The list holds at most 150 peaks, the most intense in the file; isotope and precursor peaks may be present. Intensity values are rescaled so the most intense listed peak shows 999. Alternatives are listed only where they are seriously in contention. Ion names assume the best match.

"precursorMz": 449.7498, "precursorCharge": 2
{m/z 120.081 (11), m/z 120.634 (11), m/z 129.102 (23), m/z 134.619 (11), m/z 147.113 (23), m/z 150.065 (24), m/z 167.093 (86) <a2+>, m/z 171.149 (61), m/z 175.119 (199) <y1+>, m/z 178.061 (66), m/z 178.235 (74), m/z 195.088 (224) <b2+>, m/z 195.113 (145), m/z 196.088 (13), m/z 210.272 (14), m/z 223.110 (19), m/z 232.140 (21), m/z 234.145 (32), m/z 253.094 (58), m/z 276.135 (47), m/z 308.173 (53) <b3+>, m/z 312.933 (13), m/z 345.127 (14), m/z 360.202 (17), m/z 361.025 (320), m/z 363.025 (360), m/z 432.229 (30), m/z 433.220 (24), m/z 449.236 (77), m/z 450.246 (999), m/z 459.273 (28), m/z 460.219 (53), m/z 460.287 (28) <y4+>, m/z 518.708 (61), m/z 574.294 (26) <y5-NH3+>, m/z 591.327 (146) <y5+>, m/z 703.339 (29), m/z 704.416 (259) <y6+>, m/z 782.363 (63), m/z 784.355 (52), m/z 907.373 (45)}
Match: GHLMAITR (confidence 0.75)

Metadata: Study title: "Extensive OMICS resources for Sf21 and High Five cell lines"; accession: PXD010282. The study covers Spodoptera frugiperda and Trichoplusia ni. Conditions of this sample: strain: High Five; material: cells; extract: tryptic peptides, high pH reversed-phase prefractionated; method: MaxQuant Andromeda peak list, HCD FTMS. The sample was digested using trypsin. Fragment peaks have been charge-reduced to 1+ wherever their charge could be determined.